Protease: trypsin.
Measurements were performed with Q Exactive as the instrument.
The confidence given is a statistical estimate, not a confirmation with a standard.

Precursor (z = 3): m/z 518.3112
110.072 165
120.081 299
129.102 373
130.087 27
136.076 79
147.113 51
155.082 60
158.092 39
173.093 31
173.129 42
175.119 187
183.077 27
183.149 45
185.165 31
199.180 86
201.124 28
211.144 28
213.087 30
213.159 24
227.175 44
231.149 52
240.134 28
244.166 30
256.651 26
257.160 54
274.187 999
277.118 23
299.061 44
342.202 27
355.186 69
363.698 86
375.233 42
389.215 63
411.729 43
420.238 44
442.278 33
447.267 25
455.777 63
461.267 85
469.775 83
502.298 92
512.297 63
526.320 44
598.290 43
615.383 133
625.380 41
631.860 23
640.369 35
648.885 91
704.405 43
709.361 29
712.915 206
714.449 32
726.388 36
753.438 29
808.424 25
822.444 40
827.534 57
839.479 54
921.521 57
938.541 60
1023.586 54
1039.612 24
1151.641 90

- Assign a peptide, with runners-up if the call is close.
  KQTRPDLVLLDVR 0.99

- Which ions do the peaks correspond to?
  120.081 is b2-H2O++, 158.092 is y1-NH3+, 175.119 is y1+, 185.165 is LV-CO internal, 199.180 is LL-CO internal, 213.087 is PD internal, 213.159 is LV internal, 227.175 is LL internal, 240.134 is b2-NH3+, 257.160 is b2+, 274.187 is y2+, 342.202 is LLD internal, 355.186 is b6-NH3++, 363.698 is b6++, 389.215 is y3+, 411.729 is b7-NH3++, 420.238 is b7++, 469.775 is b8++, 502.298 is y4+, 526.320 is b9++, 615.383 is y5+, 631.860 is b11-NH3++, 640.369 is b11++, 648.885 is y11++, 704.405 is y12-NH3++, 709.361 is b6-NH3+, 712.915 is y12++, 714.449 is y6+, 726.388 is b6+, 822.444 is b7-NH3+, 827.534 is y7+, 839.479 is b7+, 921.521 is b8-NH3+, 938.541 is b8+, 1039.612 is y9+

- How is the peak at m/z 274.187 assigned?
  The signal at m/z 274.187 corresponds to y2+, namely the last 2 residues (VR), charge 1+.

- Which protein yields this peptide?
  Response regulator FrzZ (frzZ, Q1D4V4), residues 210 to 222.

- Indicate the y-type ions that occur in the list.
  y1, y2, y3, y4, y5, y6, y7, y9, y11 and y12.

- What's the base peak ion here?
  The signal at m/z 274.187 is annotated y2+: the last 2 residues (VR), charge 1+.